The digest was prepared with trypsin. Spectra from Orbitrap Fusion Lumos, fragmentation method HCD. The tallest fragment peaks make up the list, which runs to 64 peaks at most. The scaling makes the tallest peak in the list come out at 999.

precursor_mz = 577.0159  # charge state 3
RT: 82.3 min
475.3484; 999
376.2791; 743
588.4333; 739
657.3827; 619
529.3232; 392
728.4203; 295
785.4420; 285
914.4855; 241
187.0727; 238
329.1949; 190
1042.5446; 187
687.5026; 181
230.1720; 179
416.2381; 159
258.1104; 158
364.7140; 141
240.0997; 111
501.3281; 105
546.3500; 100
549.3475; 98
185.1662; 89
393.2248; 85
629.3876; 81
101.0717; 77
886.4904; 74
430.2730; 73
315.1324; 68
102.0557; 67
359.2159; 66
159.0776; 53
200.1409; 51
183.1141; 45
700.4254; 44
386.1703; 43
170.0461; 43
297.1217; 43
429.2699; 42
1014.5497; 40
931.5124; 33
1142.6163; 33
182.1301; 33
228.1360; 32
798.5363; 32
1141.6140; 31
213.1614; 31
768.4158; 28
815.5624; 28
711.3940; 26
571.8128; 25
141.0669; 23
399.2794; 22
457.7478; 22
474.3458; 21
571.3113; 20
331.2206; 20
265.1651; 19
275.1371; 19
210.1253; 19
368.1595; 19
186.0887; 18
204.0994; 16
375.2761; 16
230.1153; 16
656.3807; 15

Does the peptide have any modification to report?
Yep: a TMT 6/10/11-plex tag on the N-terminus and a TMT 6/10/11-plex tag on K12.

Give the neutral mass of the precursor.
Neutral mass = 3 × (m/z − 1.00728) = 1728.026 Da.

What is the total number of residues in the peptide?
12 residues.

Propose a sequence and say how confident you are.
1) [TMT6plex]-EGLQAGEQVIVK[TMT6plex], 99%

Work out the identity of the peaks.
y(1): 376.2791
y(2): 475.3484
y(3): 588.4333
y(4): 687.5026
y(5): 815.5624
b(1): 359.2159
b(2): 416.2381
b(3): 529.3232
b(4): 657.3827
b(5): 728.4203
b(6): 785.4420
b(7): 914.4855
b(8): 1042.5446
b(9): 1141.6140
y(5)-NH3: 798.5363
b(5)-NH3: 711.3940
b(6)-NH3: 768.4158
a(1): 331.2206
a(3): 501.3281
a(4): 629.3876
a(5): 700.4254
a(7): 886.4904
a(8): 1014.5497
internal GE-CO: 159.0776
internal VI-CO: 185.1662
internal GE: 187.0727
internal QV-CO: 200.1409
internal VI: 213.1614
internal QV: 228.1360
internal EQ-CO: 230.1153
internal EQ-H2O: 240.0997
internal EQ: 258.1104
internal GEQ-H2O: 297.1217
internal GEQ: 315.1324
internal QAGE: 386.1703
imm Q: 101.0717
imm E: 102.0557
cleaved tag: 230.1720
b(9) M+1: 1142.6163

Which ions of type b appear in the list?
b1, b2, b3, b4, b5, b6, b7, b8 and b9.